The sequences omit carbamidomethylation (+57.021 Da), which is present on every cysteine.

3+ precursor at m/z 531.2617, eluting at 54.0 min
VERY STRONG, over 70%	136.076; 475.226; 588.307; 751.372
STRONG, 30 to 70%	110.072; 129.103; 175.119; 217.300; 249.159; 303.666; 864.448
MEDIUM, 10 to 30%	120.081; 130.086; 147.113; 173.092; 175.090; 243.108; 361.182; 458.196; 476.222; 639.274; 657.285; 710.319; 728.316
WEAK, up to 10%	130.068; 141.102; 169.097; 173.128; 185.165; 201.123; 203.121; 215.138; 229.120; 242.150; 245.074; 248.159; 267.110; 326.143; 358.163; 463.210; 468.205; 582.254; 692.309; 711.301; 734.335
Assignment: EDLQNGAIYINGER
Estimated probability: 99%
Elemental formula: C67H106N20O25 | Calculated monoisotopic mass: 1590.7638 Da | Explained intensity: 60% | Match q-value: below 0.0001 | Protein: Tyrosine--tRNA ligase (tyrS, Q8DS44) | Stretches of unproven order: E1-D2, Q4-G6, G12-E13
Annotation:
ion	m/z
imm Y	136.076
y1	175.119
internal-DL-CO	201.123
internal-DL	229.120
internal-LQ	242.150
internal-QN	243.108
b2	245.074
b3	358.163
y3	361.182
y4-NH3	458.196
b4-H2O	468.205
y4	475.226
b5-H2O	582.254
y5	588.307
b6-H2O	639.274
b6	657.285
b7-H2O	710.319
b7-NH3	711.301
b7	728.316
y6-NH3	734.335
y6	751.372
y7	864.448

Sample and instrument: Species sampled: Streptococcus mutans serotype C. Experimental condition: material: cytoplasmic membrane; medium: Terleckyj defined medium; genotype: wild type. The proteins were cleaved with trypsin. Tandem mass spectra were obtained on Q Exactive HF.